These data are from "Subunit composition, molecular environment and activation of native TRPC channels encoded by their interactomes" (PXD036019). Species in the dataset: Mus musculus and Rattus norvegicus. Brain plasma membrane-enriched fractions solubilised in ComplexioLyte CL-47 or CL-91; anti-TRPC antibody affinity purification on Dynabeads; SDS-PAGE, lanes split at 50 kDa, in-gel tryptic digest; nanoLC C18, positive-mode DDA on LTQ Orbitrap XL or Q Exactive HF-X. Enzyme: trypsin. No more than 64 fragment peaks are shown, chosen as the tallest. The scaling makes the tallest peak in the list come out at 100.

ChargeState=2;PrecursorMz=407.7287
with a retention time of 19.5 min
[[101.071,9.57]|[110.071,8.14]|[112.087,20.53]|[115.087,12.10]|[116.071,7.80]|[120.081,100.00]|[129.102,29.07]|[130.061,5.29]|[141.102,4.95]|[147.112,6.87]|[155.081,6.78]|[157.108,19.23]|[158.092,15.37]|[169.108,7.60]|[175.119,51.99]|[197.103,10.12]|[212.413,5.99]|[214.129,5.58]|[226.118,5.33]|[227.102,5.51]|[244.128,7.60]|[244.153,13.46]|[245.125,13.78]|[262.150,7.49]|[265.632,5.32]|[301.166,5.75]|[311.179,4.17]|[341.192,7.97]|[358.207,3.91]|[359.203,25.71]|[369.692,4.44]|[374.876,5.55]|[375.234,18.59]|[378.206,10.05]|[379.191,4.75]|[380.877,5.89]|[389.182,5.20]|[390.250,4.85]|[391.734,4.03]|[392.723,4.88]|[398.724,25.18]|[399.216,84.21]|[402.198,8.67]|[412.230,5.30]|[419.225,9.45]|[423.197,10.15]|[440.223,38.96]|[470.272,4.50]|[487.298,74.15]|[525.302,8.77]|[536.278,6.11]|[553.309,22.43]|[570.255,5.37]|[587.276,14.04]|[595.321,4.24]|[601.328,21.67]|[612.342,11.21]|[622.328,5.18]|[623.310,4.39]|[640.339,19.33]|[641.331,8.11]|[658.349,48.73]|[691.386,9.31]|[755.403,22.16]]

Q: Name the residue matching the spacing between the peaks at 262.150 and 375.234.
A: The gap equals 113.084 and corresponds to leucine or isoleucine (L/I), which has a residue mass of 113.084.

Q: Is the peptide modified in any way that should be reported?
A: No, there is none to report.

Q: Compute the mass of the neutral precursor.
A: 813.443 Da = 2 × (m/z − 1.00728).

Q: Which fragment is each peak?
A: 112.087 [immonium R-NH3] | 155.081 [GP internal] | 157.108 [y1-H2O] | 158.092 [y1-NH3] | 175.119 [y1] | 197.103 [b2-NH3] | 214.129 [b2] | 227.102 [PE internal] | 244.128 [y4-NH3^2] | 245.125 [y2-NH3] | 262.150 [y2] | 301.166 [y5^2] | 311.179 [b3] | 358.207 [y3-NH3] | 375.234 [y3] | 398.724 [p-H2O^2] | 399.216 [p-NH3^2] | 412.230 [a4] | 423.197 [b4-NH3] | 440.223 [b4] | 536.278 [b5-NH3] | 553.309 [b5] | 601.328 [y5] | 612.342 [a6] | 622.328 [b6-H2O] | 623.310 [b6-NH3] | 640.339 [b6] | 658.349 [y6]

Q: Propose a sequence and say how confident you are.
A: RGPELSR
Certainty: very high, 99%

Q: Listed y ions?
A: y1, y2, y3, y5 and y6.

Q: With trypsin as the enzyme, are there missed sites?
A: No cut occurred after R1, so the count is 1.

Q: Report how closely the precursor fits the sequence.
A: theoretical_mz=407.7301; error=-3.5 ppm.

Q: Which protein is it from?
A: Dendrin (Ddn, Q80TS7, Mus musculus), residues 244 to 250; it is shared, with other genes numbering 1.